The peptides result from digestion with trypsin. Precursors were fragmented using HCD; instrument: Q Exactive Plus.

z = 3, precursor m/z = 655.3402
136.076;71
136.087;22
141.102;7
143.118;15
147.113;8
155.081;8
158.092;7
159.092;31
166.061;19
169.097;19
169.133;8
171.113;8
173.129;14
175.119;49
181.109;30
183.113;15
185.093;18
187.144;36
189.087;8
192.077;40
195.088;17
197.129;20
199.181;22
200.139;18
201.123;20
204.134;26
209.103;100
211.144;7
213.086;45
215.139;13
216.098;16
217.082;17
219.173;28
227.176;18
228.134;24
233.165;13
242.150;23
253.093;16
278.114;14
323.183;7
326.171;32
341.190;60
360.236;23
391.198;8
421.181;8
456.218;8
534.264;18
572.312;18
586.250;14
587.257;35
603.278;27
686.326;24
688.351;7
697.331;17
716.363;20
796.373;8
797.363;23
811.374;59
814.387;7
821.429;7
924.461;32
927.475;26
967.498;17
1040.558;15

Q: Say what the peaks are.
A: 209.103 b2+, 136.076 immonium Y, 341.190 y3+, 811.374 b7+, 213.086 internal-PD, 587.257 y5+, 326.171 internal-PDL, 924.461 b8+, 181.109 a2+, 603.278 internal-PDLYN, 927.475 y8+, 204.134 y2+, 228.134 internal-NI, 686.326 y6+, 797.363 y7-NH3+, 242.150 internal-LQ, 199.181 internal-IL-CO, 716.363 internal-PDLYNI, 200.139 internal-NI-CO, 227.176 internal-IL, 534.264 b5+, 185.093 internal-PD-CO, 697.331 b6+, 195.088 internal-HG, 253.093 internal-DH, 1040.558 y9+, 278.114 internal-YN, 796.373 y7-H2O+, 391.198 internal-LYN, 147.113 y1+, 456.218 y4+, 421.181 b4+, 814.387 y7+, 821.429 y14-NH3++, 323.183 y3-H2O+

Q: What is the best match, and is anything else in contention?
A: {"AHPDLYNILLQVMDHGK": "99%"}

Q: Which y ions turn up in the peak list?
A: y1, y2, y3, y4, y5, y6, y7, y8 and y9.

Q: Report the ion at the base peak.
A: Peak at m/z 209.103, assigned b2+: the first 2 residues (AH), charge 1+.

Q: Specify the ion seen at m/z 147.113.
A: The identity of the m/z 147.113 peak is y1+: the last residue (K), charge 1+.